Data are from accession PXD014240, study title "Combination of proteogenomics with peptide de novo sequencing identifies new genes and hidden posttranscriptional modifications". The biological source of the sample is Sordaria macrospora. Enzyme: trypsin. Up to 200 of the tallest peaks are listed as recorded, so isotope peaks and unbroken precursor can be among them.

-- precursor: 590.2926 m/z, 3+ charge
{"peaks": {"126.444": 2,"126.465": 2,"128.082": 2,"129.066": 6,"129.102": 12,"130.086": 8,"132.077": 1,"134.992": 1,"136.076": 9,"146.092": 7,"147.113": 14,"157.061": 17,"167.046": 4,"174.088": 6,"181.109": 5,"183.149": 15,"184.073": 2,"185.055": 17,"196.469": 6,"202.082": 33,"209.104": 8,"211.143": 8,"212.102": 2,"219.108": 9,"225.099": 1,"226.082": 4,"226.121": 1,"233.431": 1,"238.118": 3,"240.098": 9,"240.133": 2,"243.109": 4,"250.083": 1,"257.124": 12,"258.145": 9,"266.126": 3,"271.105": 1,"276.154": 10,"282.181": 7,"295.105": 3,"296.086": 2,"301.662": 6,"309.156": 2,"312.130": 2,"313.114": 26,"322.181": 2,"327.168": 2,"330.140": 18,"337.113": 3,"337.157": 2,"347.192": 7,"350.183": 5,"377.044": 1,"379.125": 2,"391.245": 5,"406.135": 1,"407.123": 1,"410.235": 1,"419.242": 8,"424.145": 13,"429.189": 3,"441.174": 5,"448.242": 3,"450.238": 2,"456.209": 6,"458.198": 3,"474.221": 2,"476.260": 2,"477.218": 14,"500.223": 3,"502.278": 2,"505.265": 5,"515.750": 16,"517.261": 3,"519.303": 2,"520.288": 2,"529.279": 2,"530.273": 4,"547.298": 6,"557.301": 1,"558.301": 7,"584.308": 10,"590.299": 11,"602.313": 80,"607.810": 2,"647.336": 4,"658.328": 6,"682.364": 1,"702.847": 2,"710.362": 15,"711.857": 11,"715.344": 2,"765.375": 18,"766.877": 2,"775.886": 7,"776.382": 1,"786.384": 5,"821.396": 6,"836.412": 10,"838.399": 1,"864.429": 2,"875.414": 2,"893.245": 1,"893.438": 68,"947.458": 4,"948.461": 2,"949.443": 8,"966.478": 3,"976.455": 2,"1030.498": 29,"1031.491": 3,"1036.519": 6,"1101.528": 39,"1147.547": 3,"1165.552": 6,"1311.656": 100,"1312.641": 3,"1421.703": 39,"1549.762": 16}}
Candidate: SNQQPIAHGAYPGTAEK - 0.99
Modifications: none | Elemental formula: C76H117N23O26 | Calculated monoisotopic mass: 1767.8540 Da | Cleavages seen: 15 of 16 | Order not shown by the fragments: S1-N2
Assignments:
y13 1311.656
y6 602.313
y9 893.438
y14-H2O 1421.703
y11 1101.528
b2 202.082
y10 1030.498
b3-NH3 313.114
y7 765.375
b3 330.140
b2-NH3 185.055
y15-H2O 1549.762
y10^2 515.750
int(PI-CO) 183.149
y1 147.113
int(QQ) 257.124
y1-H2O 129.102
y14-NH3^2 711.857
y6-H2O 584.308
y2 276.154
y8 836.412
y2-H2O 258.145
imm. Y 136.076
int(PIAH) 419.242
y1-NH3 130.086
int(AH) 209.104
int(PI) 211.143
y15-NH3^2 775.886
int(PIA) 282.181
y3 347.192
int(PIAHGA) 547.298
int(PGTAE) 456.209
y6^2 301.662
a2 174.088
int(GA) 129.066
y5 505.265
b4-NH3 441.174
int(AH-CO) 181.109
int(NQ) 243.109
y13-H2O^2 647.336
int(HGAY) 429.189
y4 448.242
int(AHG) 266.126
b4 458.198
int(PIAHG) 476.260
y9-H2O 875.414
int(PGTA) 327.168
b2-H2O 184.073
b3-H2O 312.130
y12^2 607.810
y15-NH3^2 M+1 776.382